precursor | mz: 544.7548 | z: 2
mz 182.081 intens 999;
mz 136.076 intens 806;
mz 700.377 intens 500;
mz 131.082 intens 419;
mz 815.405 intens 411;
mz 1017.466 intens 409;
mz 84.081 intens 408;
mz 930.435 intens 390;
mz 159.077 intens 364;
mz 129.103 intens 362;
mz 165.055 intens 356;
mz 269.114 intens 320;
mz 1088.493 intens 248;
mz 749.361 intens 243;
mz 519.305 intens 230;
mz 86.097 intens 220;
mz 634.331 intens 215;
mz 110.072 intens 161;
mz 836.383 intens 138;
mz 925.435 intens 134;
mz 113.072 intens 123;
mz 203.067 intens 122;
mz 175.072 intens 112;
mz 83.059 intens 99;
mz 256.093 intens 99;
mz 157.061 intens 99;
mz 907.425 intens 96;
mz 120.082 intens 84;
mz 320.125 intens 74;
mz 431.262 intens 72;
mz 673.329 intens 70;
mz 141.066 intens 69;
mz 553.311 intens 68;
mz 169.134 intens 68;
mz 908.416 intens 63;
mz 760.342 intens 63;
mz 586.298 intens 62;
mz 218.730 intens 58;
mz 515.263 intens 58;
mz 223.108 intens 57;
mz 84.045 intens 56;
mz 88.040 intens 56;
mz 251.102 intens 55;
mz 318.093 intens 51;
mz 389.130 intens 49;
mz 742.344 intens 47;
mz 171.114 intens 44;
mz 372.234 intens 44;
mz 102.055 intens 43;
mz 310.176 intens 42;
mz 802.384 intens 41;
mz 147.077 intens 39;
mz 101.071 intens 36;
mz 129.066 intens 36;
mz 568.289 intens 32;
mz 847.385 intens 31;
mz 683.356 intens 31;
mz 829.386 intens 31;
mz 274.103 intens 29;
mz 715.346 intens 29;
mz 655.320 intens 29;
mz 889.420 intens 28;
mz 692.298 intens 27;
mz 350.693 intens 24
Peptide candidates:
* ASDDFRSKY: 0.99
Mods: none; Chemical formula: C47H69N13O17; Precursor error: +1.5 ppm; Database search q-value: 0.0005; Measured neutral mass: 1087.495 Da; Stretches of unproven order: none
What each peak is: imm. K-NH3 = 84.081, imm. D = 88.040, imm. F = 120.082, a2 = 131.082, imm. Y = 136.076, b2-H2O = 141.066, b2 = 159.077, SD-CO internal = 175.072, y1 = 182.081, SD internal = 203.067, b3-H2O = 256.093, b3 = 274.103, y2 = 310.176, SDD internal = 318.093, y5++ = 350.693, RSK internal = 372.234, b4 = 389.130, FRSK internal = 519.305, y4 = 553.311, y5-NH3 = 683.356, b6 = 692.298, y5 = 700.377, y6 = 815.405, b8-H2O = 889.420, b8 = 907.425, y7 = 930.435, y8 = 1017.466

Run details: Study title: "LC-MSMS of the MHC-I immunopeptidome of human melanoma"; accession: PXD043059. The sample was prepared from Homo sapiens. Recorded for this sample: extract: MHC class I immunoprecipitated peptides. The peptides were not produced by a protease digestion step. Instrument used: orbitrap.